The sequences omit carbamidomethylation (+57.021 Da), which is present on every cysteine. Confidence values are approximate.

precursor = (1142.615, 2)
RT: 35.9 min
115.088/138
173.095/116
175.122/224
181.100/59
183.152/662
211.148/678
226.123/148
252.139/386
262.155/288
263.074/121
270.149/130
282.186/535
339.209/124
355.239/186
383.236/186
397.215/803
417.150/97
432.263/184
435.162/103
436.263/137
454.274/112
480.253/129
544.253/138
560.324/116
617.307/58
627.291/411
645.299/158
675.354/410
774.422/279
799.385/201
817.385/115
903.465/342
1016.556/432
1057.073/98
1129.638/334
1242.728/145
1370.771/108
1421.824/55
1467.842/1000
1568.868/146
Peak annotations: nothing assigned
Likeliest peptide: not identified
Neutral mass: 2283.215 Da

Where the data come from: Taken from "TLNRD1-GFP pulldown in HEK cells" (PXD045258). The sample is from Homo sapiens. Digested with trypsin. Acquired on Orbitrap Fusion Lumos with HCD.